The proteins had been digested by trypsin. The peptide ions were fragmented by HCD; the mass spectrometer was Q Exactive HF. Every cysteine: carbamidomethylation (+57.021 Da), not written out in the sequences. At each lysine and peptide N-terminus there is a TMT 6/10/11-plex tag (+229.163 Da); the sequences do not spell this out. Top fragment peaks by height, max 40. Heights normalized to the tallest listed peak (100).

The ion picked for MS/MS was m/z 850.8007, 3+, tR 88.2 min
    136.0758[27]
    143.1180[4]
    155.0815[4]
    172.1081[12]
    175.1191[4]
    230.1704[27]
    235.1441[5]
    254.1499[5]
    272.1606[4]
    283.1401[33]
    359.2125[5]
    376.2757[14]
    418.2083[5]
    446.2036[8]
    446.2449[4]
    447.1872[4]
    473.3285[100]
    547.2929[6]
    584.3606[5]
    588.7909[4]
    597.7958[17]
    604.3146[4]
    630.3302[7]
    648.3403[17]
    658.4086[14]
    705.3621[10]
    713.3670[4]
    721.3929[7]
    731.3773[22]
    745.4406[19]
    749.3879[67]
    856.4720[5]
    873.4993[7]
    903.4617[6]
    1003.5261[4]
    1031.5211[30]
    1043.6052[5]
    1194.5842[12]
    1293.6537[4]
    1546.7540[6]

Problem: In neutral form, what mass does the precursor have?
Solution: 2549.380 Da, found by subtracting 1.00728 from the m/z and multiplying the difference by 3.

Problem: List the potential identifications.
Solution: ESTTTPGQYVLTGLQSGQPK
Match confidence: 99%

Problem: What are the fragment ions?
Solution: 473.3285: y2, 749.3879: b5, 283.1401: PGQ internal, 1031.5211: b8, 136.0758: Y immonium, 230.1704: intact tag, 731.3773: b5-18, 745.4406: y5, 648.3403: b4, 658.4086: y4, 376.2757: y1, 1194.5842: b9, 446.2036: PGQY internal, 721.3929: a5, 873.4993: y6, 630.3302: b4-18, 547.2929: b3, 903.4617: b7, 1043.6052: y8, 856.4720: y6-17, 359.2125: b1, 584.3606: y3-17, 254.1499: LTG-18 internal, 1293.6537: b10, 1003.5261: a8, 155.0815: PG internal, 272.1606: LTG internal, 446.2449: b2

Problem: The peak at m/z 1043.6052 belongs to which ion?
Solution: m/z 1043.6052, ion y8, the last 8 residues (GLQSGQPK), charge 1+.

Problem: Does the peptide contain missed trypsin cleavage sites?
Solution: No missed sites.